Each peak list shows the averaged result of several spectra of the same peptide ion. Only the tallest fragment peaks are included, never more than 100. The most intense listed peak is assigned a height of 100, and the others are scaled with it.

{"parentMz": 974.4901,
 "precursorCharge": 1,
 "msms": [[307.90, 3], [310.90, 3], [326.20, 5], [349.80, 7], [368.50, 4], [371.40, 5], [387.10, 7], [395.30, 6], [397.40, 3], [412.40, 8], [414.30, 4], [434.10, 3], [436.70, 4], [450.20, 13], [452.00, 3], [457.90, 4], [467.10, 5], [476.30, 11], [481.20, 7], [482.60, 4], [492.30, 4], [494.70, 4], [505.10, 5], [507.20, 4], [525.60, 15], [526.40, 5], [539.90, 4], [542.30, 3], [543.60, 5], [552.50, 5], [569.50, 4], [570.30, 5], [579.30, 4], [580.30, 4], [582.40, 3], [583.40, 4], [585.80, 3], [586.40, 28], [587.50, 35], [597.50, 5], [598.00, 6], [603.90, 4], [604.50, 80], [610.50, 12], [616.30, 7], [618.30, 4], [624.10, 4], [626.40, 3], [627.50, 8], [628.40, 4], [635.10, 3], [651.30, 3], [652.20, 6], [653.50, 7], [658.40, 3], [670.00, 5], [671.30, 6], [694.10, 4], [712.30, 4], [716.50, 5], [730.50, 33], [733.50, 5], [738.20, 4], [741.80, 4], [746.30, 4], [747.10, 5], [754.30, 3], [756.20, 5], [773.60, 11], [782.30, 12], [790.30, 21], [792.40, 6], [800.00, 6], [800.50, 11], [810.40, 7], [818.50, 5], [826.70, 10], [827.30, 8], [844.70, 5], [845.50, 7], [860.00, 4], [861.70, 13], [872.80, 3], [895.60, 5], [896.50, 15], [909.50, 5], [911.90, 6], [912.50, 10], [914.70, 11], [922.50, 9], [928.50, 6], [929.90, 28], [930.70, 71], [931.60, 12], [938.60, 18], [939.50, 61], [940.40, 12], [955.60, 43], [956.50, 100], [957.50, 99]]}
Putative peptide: LAGEQATER
Chance of being right: 0.99
Not ruled out: none
PTMs: none | Molecular formula: C39H67N13O16 | Explained intensity: 27% | Bonds covered: 5 of 8 | From protein: Fumarate reductase flavoprotein subunit (frdA, P00363) | Location: 406-414 | Protein's organism: Escherichia coli
Peak identities:
y4: 476.30
y5: 604.50
y7: 790.30
y8: 861.70
b8: 800.50
y5-H2O: 586.40
y5-NH3: 587.50
b8-H2O: 782.30
parent-H2O: 956.50

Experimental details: The sample analysed here came from Escherichia coli. Fragmentation | CID. Low-resolution MS/MS; allow 0.5 m/z on fragment masses.